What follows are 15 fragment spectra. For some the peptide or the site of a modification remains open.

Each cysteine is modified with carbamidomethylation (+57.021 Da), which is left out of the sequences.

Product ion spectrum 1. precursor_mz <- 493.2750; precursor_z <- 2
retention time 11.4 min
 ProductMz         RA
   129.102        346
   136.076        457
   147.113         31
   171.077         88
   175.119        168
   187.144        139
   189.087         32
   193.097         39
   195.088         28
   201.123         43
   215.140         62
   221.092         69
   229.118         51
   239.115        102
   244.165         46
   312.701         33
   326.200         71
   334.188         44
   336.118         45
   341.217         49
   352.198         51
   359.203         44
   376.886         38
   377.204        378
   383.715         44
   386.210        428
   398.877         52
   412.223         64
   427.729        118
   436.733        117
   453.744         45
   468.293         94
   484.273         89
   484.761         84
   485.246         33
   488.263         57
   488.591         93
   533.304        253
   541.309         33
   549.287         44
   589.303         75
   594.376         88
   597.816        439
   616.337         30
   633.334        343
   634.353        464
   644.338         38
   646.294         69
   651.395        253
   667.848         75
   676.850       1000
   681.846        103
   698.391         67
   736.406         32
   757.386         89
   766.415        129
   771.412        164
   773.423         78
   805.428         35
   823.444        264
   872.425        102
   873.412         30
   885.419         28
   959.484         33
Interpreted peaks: y1+ (175.119); a2+ (187.144); b2+ (215.140); b3-H2O+ (334.188); b3+ (352.198); y7-H2O++ (377.204); y7++ (386.210); y8-H2O++ (427.729); y8++ (436.733); parent-H2O++ (484.273); parent-NH3++ (484.761); y5+ (533.304); y6-H2O+ (616.337); y6+ (634.353); y7+ (771.412)
Best candidate: LTHTGSTLR
Estimated confidence: 0.99
Monoisotopic mass: 984.5352 Da
Error: +0.2 ppm
Explained intensity: 32%
Cleavages seen: 5 of 8

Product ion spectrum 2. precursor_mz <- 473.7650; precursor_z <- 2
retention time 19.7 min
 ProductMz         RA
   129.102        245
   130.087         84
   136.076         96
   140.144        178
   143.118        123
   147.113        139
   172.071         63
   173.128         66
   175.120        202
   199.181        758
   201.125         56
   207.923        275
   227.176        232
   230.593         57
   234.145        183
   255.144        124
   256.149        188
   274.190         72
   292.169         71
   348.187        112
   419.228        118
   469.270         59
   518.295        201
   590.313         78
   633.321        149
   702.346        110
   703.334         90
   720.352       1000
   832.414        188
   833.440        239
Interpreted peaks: y1-H2O+ (129.102); y1-NH3+ (130.087); y1+ (147.113); LS-CO internal (173.128); a2+ (199.181); LS internal (201.125); b2+ (227.176); y2+ (234.145); y3+ (348.187); y4+ (419.228); y5+ (518.295); y6+ (633.321); y7-H2O+ (702.346); y7-NH3+ (703.334); y7+ (720.352); y8+ (833.440)
Best candidate: LLSDVANSK
Estimated confidence: 0.99
Monoisotopic mass: 945.5131 Da
Error: +2.5 ppm
Explained intensity: 68%
Cleavages seen: 8 of 8

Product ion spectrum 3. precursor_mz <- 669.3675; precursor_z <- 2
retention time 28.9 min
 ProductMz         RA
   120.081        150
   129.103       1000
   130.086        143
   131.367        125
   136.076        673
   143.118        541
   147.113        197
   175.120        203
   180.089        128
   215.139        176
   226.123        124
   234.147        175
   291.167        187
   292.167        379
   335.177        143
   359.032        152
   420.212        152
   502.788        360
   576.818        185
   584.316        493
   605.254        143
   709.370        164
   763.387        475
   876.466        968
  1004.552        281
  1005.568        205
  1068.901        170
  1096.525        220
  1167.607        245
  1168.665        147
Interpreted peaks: y1-H2O+ (129.103); y1-NH3+ (130.086); immonium Y (136.076); a2+ (143.118); y1+ (147.113); TL internal (215.139); y2+ (234.147); y3+ (291.167); YK internal (292.167); y4+ (420.212); y9++ (502.788); y10++ (584.316); y7+ (763.387); y8+ (876.466); y9+ (1004.552); y10+ (1167.607)
Best candidate: GIYKLETLEGSK
Estimated confidence: 0.99
Monoisotopic mass: 1336.7238 Da
Error: -2.5 ppm
Explained intensity: 74%
Cleavages seen: 8 of 11

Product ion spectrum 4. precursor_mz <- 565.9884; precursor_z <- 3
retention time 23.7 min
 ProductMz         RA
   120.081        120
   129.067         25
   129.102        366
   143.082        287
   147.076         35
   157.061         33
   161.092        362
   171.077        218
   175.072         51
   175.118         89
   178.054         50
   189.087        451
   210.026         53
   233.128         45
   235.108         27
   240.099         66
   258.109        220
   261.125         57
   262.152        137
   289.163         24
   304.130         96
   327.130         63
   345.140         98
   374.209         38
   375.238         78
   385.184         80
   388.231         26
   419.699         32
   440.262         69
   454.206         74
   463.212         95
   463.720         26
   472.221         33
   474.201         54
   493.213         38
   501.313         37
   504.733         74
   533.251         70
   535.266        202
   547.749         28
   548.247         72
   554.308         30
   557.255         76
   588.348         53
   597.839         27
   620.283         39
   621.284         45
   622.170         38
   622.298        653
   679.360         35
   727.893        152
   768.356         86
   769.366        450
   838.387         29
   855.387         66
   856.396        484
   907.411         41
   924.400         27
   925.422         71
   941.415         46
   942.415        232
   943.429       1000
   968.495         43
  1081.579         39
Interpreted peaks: y1+ (175.118); y4+ (440.262); y5+ (554.308); y11++ (597.839); y12++ (679.360); y13++ (727.893); y9+ (968.495); y10+ (1081.579)
Best candidate: IKPYLLNDGKNPPAR
Estimated confidence: 0.90
Monoisotopic mass: 1694.9468 Da
Error: -2.0 ppm
Explained intensity: 6%
Cleavages seen: 8 of 14

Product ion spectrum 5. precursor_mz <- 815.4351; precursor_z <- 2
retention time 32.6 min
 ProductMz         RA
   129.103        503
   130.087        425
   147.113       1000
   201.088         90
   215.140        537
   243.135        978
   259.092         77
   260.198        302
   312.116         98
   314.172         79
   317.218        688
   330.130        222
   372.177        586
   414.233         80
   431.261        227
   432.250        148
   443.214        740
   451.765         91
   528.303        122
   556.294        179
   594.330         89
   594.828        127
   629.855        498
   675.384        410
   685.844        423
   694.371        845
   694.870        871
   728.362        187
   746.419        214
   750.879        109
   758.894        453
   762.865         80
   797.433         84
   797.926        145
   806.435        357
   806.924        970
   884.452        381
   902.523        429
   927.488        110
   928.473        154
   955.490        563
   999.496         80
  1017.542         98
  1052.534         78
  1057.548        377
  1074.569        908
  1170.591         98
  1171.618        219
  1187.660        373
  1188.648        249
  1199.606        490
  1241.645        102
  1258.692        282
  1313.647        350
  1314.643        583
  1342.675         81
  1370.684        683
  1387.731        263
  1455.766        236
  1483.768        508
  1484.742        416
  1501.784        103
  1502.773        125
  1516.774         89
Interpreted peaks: y1-H2O+ (129.103); y1-NH3+ (130.087); y1+ (147.113); EA internal (201.088); a2+ (215.140); b2+ (243.135); EE internal (259.092); y2+ (260.198); EAL internal (314.172); y3+ (317.218); EEA internal (330.130); b3+ (372.177); y4-NH3+ (414.233); y4+ (431.261); b4+ (443.214); y8++ (451.765); a5+ (528.303); b5+ (556.294); y11++ (594.330); y11++ 13C (594.828); y12++ (629.855); y6+ (675.384); b13++ (685.844); y13++ (694.371); y13++ 13C (694.870); y7+ (746.419); y14++ (758.894); parent-H2O++ (806.435); parent-NH3++ (806.924); b8+ (884.452); y8+ (902.523); a9+ (927.488); b9+ (955.490); y9+ (1017.542); b10+ (1052.534); y10-NH3+ (1057.548); y10+ (1074.569); a11+ (1171.618); y11+ (1187.660); b11+ (1199.606); y12+ (1258.692); b12+ (1313.647); a13+ (1342.675); b13+ (1370.684); y13+ (1387.731); a14+ (1455.766); b14+ (1483.768); y14+ (1516.774)
Best candidate: IEEALGDRAPFNGLK
Estimated confidence: 0.99
Monoisotopic mass: 1628.8522 Da
Error: +2.1 ppm
Explained intensity: 87%
Cleavages seen: 14 of 14

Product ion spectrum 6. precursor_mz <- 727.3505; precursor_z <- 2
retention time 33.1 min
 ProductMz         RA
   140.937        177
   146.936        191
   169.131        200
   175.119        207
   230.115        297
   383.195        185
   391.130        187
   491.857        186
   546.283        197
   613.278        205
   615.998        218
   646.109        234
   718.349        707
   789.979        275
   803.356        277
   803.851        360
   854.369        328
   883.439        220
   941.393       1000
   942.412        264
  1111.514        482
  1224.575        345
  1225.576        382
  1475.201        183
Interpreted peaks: y1+ (175.119); b2+ (230.115); b4-NH3+ (383.195); parent-H2O++ (718.349); y8+ (854.369); y9+ (941.393); y11+ (1111.514); y12+ (1224.575); y12+ 13C (1225.576)
Best candidate: QTLGLSADDSFGSR
Estimated confidence: 0.90
Monoisotopic mass: 1452.6845 Da
Error: +1.3 ppm
Explained intensity: 54%
Cleavages seen: 5 of 13

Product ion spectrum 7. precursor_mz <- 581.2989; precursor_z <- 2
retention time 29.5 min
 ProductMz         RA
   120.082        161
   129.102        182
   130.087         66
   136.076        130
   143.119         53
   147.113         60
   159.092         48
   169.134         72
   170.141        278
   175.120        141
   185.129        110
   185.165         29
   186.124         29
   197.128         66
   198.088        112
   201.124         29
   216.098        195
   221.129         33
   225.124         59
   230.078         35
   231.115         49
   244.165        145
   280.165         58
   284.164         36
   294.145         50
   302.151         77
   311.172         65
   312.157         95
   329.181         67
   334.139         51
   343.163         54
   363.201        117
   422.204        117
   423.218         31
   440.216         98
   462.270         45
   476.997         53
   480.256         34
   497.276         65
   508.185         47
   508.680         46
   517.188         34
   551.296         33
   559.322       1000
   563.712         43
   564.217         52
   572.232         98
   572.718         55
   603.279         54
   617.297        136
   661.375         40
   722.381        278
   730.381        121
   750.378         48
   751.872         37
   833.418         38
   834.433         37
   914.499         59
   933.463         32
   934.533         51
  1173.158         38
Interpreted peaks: immonium Y (136.076); y1+ (175.120); a2+ (197.128); SQ-H2O internal (198.088); LS internal (201.124); SQ internal (216.098); b2+ (225.124); y5++ (280.165); a3+ (284.164); b3-H2O+ (294.145); LSQ-H2O internal (311.172); b3+ (312.157); LSQ internal (329.181); y3+ (363.201); b4-H2O+ (422.204); b4+ (440.216); y4+ (462.270); y5+ (559.322); b5+ (603.279); y6+ (722.381); y7-NH3+ (833.418)
Best candidate: [-17.0265]-QLSQYPVSTR
Estimated confidence: 0.99
Monoisotopic mass: 1160.5826 Da
Error: +0.6 ppm
Explained intensity: 51%
Cleavages seen: 7 of 9

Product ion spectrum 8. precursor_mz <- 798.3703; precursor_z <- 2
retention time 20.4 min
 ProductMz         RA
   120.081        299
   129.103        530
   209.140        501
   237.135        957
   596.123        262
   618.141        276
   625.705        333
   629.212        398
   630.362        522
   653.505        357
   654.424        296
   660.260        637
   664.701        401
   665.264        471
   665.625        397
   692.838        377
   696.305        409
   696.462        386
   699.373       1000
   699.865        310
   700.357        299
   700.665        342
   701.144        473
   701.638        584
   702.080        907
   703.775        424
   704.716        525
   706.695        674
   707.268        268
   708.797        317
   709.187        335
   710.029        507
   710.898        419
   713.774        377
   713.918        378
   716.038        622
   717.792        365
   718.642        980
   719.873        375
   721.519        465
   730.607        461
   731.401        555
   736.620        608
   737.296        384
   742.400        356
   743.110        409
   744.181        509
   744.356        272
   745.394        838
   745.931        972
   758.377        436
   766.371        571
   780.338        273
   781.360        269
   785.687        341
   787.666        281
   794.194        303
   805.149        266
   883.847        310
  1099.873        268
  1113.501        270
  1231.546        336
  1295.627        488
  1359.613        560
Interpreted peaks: immonium F (120.081); y1-H2O+ (129.103); a2+ (209.140); b2+ (237.135); parent-CH4SO++ (766.371); y11+ (1113.501); b12+ (1231.546); y13+ (1359.613)
Best candidate: HVM[+15.9949]VSTGTSEADFAK
Estimated confidence: 0.60
Lower-ranked matches: another sequence or form 0.40

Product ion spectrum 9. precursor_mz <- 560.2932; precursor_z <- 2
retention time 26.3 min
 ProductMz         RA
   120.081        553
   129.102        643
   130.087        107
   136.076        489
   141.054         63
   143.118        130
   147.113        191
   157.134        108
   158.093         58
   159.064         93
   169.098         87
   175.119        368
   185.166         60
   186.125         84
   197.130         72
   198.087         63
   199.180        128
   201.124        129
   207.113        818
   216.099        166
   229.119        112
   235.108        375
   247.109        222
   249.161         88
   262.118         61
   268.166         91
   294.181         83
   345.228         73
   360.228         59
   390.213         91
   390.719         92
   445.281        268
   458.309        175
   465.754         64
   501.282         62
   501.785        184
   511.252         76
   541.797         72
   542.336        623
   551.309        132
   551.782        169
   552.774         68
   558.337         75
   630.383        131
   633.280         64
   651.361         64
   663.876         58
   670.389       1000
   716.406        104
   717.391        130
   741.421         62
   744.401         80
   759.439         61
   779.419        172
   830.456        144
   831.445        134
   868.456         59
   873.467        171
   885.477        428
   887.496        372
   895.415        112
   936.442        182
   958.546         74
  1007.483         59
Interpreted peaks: immonium F (120.081); y1-NH3+ (158.093); y1+ (175.119); a2+ (207.113); b2+ (235.108); y7-H2O++ (390.719); y4+ (458.309); parent-NH3++ (551.782); y6+ (670.389); y8-NH3+ (868.456); y8+ (885.477)
Best candidate: SFSQPDAVIR
Estimated confidence: 0.90
Monoisotopic mass: 1118.5720 Da
Error: -0.2 ppm
Explained intensity: 36%
Cleavages seen: 4 of 9

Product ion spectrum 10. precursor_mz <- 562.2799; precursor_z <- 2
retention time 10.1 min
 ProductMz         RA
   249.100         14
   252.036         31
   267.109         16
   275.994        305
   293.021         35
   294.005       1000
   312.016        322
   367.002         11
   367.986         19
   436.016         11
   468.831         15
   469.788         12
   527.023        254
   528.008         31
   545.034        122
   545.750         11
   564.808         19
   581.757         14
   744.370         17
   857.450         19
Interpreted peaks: b2-H2O+ (249.100); b2+ (267.109); y6+ (744.370); y7+ (857.450)
Best candidate: EHLQSPEQR
Estimated confidence: 0.90
Monoisotopic mass: 1122.5418 Da
Error: +3.1 ppm
Explained intensity: 3%
Cleavages seen: 2 of 8

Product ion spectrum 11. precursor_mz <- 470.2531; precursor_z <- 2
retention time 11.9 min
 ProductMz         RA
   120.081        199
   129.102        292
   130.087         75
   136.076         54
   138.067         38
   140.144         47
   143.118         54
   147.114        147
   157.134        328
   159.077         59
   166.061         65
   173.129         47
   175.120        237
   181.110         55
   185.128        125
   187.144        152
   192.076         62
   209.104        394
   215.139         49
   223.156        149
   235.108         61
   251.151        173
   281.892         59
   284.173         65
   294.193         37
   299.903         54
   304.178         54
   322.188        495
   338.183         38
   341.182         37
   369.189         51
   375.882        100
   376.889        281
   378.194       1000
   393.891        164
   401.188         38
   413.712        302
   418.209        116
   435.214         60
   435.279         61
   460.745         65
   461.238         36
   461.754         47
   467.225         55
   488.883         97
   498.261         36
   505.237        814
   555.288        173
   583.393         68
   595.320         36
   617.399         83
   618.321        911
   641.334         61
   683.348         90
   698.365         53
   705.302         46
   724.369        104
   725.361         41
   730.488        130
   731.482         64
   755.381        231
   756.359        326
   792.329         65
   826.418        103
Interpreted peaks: a2+ (157.134); y1+ (175.120); AH-CO internal (181.110); b2+ (185.128); AH internal (209.104); HL-CO internal (223.156); HL internal (251.151); a3+ (294.193); b3-H2O+ (304.178); b3+ (322.188); HLS internal (338.183); y7-H2O++ (369.189); y7++ (378.194); y8++ (413.712); y4+ (418.209); y5+ (505.237); y6+ (618.321); y7+ (755.381); y8+ (826.418)
Best candidate: IAHLSGGER
Estimated confidence: 0.99
Monoisotopic mass: 938.4934 Da
Error: -1.8 ppm
Explained intensity: 58%
Cleavages seen: 6 of 8

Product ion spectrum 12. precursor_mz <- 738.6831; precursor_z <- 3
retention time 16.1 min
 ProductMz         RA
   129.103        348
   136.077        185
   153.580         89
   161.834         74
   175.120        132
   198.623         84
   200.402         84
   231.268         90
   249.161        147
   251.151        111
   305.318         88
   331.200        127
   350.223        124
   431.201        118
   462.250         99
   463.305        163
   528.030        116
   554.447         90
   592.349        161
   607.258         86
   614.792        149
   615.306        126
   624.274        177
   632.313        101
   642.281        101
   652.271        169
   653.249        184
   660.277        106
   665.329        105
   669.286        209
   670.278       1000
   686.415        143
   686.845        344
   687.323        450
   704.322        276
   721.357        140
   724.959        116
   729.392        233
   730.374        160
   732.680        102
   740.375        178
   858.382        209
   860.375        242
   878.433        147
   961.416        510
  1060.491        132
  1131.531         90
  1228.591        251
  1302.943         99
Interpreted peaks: immonium Y (136.077); y1+ (175.120); y11++ (614.792); parent-H2O+++ (732.680); b8+ (858.382); y7+ (860.375); y16++ (878.433); y8+ (961.416); y9+ (1060.491); y10+ (1131.531); y11+ (1228.591)
Best candidate: ASYHGNLDKPAVTCENNPAR
Estimated confidence: 0.90
Monoisotopic mass: 2213.0284 Da
Error: -0.4 ppm
Explained intensity: 25%
Cleavages seen: 8 of 19

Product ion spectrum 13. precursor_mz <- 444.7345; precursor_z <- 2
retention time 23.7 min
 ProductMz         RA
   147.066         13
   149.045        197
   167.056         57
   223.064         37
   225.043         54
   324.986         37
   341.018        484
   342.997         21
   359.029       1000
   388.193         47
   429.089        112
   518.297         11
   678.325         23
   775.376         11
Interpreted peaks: y6++ (388.193); y4+ (518.297); y5+ (678.325); y6+ (775.376)
Best candidate: LPCLETR
Estimated confidence: 0.90
Monoisotopic mass: 887.4535 Da
Error: +1.1 ppm
Explained intensity: 4%
Cleavages seen: 3 of 6

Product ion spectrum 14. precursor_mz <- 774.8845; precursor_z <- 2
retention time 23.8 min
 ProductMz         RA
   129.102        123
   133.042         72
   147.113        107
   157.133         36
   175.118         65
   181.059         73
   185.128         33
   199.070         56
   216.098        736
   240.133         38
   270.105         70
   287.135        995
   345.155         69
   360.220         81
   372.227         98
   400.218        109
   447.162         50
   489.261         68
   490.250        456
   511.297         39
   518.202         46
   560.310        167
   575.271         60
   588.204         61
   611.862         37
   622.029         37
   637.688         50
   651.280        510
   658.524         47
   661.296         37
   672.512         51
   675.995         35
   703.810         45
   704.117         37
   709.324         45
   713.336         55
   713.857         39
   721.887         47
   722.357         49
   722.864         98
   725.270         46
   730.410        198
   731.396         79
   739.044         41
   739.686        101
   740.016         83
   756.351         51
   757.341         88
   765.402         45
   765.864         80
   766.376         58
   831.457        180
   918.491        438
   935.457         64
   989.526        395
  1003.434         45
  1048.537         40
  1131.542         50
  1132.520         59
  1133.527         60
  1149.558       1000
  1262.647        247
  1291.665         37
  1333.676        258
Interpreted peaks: y1-H2O+ (129.102); immonium C(cam) (133.042); y1+ (147.113); AI-CO internal (157.133); AI internal (185.128); b2-NH3+ (199.070); b2+ (216.098); b3-NH3+ (270.105); b3+ (287.135); y3+ (360.220); b4+ (400.218); y4+ (489.261); y5+ (560.310); y14-H2O++ (722.357); y14-NH3++ (722.864); y7+ (730.410); parent-NH3++ (766.376); y8+ (831.457); y9+ (918.491); y10+ (989.526); y11-H2O+ (1131.542); y11-NH3+ (1132.520); y11-NH3+ 13C (1133.527); y11+ (1149.558); y12+ (1262.647); y13+ (1333.676)
Best candidate: SQAICASTGIAENVK
Estimated confidence: 0.99
Monoisotopic mass: 1547.7614 Da
Error: -4.5 ppm
Explained intensity: 66%
Cleavages seen: 11 of 14

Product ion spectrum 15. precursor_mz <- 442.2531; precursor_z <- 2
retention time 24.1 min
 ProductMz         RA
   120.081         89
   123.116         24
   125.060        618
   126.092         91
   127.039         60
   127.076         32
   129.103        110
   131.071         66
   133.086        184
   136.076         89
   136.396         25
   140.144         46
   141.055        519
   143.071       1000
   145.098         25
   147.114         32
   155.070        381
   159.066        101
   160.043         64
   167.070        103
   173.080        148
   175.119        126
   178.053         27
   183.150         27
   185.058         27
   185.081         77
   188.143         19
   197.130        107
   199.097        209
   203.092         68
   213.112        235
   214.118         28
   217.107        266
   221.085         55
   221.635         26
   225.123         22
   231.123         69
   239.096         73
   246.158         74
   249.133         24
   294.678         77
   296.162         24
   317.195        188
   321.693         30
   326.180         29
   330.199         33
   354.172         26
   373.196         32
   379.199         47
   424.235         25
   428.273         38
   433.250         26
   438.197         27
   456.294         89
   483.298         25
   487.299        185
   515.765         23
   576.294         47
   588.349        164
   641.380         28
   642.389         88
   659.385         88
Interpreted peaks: no ion series assigned
Best candidate: no peptide assigned

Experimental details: Enzyme: trypsin. Fragment spectra were generated by HCD and measured on LTQ Orbitrap Elite.